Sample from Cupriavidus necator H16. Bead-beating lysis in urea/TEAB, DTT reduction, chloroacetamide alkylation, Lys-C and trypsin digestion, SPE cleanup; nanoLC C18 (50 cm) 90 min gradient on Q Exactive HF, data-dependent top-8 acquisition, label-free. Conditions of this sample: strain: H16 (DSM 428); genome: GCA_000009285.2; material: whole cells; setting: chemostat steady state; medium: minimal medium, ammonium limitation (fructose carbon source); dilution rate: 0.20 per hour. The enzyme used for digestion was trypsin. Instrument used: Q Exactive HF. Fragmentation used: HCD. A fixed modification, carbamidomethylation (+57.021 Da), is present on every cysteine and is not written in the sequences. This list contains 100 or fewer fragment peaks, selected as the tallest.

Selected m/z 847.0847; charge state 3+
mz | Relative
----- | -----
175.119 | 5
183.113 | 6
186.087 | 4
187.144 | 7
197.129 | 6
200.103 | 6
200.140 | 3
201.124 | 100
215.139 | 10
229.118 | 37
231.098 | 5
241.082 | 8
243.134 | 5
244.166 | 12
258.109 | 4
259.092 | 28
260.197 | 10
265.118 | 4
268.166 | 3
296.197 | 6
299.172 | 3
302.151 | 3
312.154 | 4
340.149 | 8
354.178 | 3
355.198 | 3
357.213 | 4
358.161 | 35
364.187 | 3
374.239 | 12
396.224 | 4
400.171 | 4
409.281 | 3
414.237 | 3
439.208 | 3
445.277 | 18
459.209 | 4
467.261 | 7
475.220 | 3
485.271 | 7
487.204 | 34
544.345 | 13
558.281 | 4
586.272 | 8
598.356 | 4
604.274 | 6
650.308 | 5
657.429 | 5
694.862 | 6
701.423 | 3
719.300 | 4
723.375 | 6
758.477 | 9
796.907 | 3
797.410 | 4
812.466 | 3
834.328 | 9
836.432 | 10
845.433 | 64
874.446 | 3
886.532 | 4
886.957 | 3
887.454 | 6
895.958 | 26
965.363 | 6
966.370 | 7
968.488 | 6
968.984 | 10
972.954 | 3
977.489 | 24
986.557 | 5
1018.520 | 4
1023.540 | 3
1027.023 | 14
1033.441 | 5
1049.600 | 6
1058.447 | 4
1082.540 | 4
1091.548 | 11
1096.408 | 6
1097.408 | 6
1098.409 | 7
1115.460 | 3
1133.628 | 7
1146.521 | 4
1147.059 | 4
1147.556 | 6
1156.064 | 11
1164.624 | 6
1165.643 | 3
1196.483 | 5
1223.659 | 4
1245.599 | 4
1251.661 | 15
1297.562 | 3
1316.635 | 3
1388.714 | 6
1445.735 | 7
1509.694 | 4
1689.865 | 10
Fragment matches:
  186.09 internal AN
  187.14 internal TI-CO
  197.13 internal TI-H2O
  201.12 a2
  215.14 internal TI
  229.12 b2
  231.10 internal EE-CO
  241.08 internal EE-H2O
  243.13 internal IE
  259.09 internal EE
  260.20 y2
  265.12 internal YT
  299.17 internal ANI
  302.15 internal PFG
  340.15 b3-H2O
  357.21 y3-NH3
  358.16 b3
  364.19 internal VYT
  374.24 y3
  439.21 internal PFGH
  445.28 y4
  459.21 a4
  487.20 b4
  544.35 y5
  558.28 a5
  586.27 b5
  657.43 y6
  694.86 y12++
  723.38 y13++
  758.48 y7
  796.91 y14++
  797.41 y14++ 13C
  836.43 y15-H2O++
  845.43 y15++
  886.53 y8
  886.96 y16-H2O++
  887.45 y16-H2O++ 13C
  895.96 y16++
  968.49 y17-H2O++
  968.98 y17-NH3++
  977.49 y17++
  1027.02 y18++
  1049.60 y9
  1082.54 y19-H2O++
  1091.55 y19++
  1147.06 y20-H2O++
  1147.56 y20-NH3++
  1156.06 y20++
  1164.62 y10
  1251.66 y11
  1388.71 y12
  1445.74 y13
  1689.87 y15
Candidates:
* DIEEVYTPFGHSDYQTIVANIK (secure)
Molecular formula: C115H171N27O38 | Error: +1.7 ppm | Order not fixed by the main ion series: D1-I2, I21-K22